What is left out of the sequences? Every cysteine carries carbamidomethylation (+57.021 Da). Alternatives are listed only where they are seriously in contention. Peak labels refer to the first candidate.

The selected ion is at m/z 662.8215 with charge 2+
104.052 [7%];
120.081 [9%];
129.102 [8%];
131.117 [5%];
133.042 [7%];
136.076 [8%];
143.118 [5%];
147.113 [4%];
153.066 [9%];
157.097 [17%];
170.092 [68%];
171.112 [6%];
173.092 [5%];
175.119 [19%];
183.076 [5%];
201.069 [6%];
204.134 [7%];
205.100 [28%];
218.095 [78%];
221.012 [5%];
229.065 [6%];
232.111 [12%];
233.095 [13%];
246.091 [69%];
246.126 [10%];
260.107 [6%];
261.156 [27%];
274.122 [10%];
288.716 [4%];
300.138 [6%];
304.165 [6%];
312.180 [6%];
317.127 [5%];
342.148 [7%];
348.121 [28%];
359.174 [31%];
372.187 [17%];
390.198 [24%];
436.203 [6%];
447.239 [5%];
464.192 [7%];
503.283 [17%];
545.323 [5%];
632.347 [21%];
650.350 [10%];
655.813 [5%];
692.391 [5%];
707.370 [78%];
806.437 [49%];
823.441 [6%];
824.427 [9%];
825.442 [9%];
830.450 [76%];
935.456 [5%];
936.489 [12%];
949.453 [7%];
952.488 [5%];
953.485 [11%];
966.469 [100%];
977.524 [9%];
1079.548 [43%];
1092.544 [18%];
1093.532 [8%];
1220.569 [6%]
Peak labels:
- Imm-M, 104.052
- Imm-F, 120.081
- y1-H2O, 129.102
- Imm-C(cam), 133.042
- y1, 147.113
- internal VG, 157.097
- y2, 204.134
- a2, 218.095
- b2-NH3, 229.065
- internal CV-CO, 232.111
- b2, 246.091
- internal IC-CO, 246.126
- internal CV, 260.107
- y3, 261.156
- internal IC, 274.122
- internal VGF, 304.165
- internal CVG, 317.127
- b3-NH3, 342.148
- b3, 359.174
- y4-H2O, 372.187
- y4, 390.198
- internal CVGF, 464.192
- y5, 503.283
- y6, 650.350
- y7, 707.370
- y8, 806.437
- b8, 935.456
- y9-NH3, 949.453
- y9, 966.469
- y10, 1079.548
Best match: NMICVGFLEGGK (prob. 0.99)
Intensity explained: 61%; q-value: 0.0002; Residues whose order the peaks leave open: N1-M2

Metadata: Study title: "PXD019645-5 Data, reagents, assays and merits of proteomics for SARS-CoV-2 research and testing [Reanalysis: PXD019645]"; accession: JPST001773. Digestion of the proteins employed trypsin. The mass spectrometer was Orbitrap Fusion Lumos.